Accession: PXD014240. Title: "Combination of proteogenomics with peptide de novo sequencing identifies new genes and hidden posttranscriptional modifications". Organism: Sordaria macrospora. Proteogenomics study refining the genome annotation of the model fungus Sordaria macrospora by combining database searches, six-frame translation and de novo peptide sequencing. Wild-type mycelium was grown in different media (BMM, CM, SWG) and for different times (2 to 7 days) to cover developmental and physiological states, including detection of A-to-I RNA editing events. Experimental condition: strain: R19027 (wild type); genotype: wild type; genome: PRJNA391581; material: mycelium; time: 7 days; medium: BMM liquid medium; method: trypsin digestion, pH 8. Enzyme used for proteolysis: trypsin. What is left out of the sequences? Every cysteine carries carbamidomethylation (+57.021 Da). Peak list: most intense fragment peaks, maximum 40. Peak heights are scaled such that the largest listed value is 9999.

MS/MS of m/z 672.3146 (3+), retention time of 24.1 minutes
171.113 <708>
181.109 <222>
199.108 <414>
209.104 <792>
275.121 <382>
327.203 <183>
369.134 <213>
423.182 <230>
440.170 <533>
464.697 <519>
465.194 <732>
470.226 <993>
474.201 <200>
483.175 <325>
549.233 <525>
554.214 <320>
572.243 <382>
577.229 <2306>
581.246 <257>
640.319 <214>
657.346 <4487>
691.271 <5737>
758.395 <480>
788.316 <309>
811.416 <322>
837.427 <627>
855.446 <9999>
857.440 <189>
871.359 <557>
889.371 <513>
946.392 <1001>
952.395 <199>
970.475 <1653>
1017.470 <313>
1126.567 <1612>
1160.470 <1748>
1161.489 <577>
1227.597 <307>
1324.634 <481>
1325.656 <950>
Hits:
  HACAHNPTGVDPTPAQWR	high, 99%
Mods: only the fixed ones; Elemental formula: C86H127N29O26S; Calculated mass: 2013.9228 Da; Mass error: -0.4 ppm; Intensity explained: 81%; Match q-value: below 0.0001; Protein: Aspartate aminotransferase (SMACR_01203, A0A8S8ZXZ0); Cleavage: one end was not made by the enzyme; Residues whose order the peaks leave open: H1-A2, P7-T8, P14-R18
Fragment assignments:
171.113 <708> internal-PT-CO
181.109 <222> a2
199.108 <414> internal-PT
209.104 <792> b2
275.121 <382> unassigned
327.203 <183> unassigned
369.134 <213> b3
423.182 <230> unassigned
440.170 <533> b4
464.697 <519> b9-H2O++
465.194 <732> unassigned
470.226 <993> internal-PTGVD
474.201 <200> unassigned
483.175 <325> internal-CAHN
549.233 <525> a5
554.214 <320> unassigned
572.243 <382> unassigned
577.229 <2306> b5
581.246 <257> unassigned
640.319 <214> y5-NH3
657.346 <4487> y5
691.271 <5737> b6
758.395 <480> y6
788.316 <309> unassigned
811.416 <322> unassigned
837.427 <627> y7-H2O
855.446 <9999> y7
857.440 <189> unassigned
871.359 <557> b8-H2O
889.371 <513> b8
946.392 <1001> b9
952.395 <199> unassigned
970.475 <1653> y8
1017.470 <313> unassigned
1126.567 <1612> y10
1160.470 <1748> unassigned
1161.489 <577> unassigned
1227.597 <307> unassigned
1324.634 <481> unassigned
1325.656 <950> unassigned